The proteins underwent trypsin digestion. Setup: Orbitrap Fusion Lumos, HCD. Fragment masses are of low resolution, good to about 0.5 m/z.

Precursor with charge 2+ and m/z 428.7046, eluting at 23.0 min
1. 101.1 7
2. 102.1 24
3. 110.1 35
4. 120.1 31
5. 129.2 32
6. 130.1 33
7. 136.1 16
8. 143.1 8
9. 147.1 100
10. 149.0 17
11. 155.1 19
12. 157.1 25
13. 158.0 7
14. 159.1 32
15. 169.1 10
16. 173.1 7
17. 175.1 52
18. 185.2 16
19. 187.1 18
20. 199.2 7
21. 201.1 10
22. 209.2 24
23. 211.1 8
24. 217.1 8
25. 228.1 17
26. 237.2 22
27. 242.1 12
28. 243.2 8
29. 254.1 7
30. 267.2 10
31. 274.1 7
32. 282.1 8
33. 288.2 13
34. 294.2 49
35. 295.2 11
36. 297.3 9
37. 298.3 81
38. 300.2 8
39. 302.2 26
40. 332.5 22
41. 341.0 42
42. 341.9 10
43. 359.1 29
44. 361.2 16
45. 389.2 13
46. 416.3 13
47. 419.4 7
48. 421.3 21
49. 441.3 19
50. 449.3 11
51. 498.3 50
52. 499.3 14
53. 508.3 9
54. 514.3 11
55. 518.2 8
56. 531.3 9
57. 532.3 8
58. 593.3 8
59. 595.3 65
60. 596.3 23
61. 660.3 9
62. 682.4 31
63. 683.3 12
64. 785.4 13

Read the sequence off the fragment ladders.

Charge 2+ and m/z 428.7046 put the neutral mass of the precursor at 855.395 Da.

The y series goes from the C-terminus, and its starting value is water plus a proton (19.018):
y2 294.2: +275.2 = a mass that would fit F + K/Q, or K/Q + M(+15.99)
y3 441.3: +147.1 = F
y4 498.3: +57.0 = G
y5 595.3: +97.0 = P
y6 682.4: +87.1 = S
y7 785.4: +103.0 = C
Last y ion to whole peptide (MH+): 71.0 = A

b series read N-terminus first; origin at a proton (1.007):
b2 175.1: +174.1 = a mass that would fit A + C, or S + S
b4 359.1: +184.0 = a mass that would fit A + L/I, or P + S
b5 416.3: +57.2 = G
Whole peptide (MH+, less water) minus the last b ion: 422.1 = a stretch that the mass alone does not identify

Reading, N- to C-terminus: ACSPGF[275.2 Da] (unresolved stretches are given as masses).

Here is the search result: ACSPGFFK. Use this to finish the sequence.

Gap 275.2 -> FK (275.163)
Peptide mass: 855.395 Da (calculated).

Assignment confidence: high
Ions assigned:
120.1	immonium F
129.2	y1-H2O
130.1	y1-NH3
147.1	y1 or a2
157.1	b2-H2O
175.1	b2
294.2	y2
298.3	y5++
359.1	b4
416.3	b5
441.3	y3
498.3	y4
499.3	y4 isotope
595.3	y5
596.3	y5 isotope
682.4	y6
683.3	y6 isotope
785.4	y7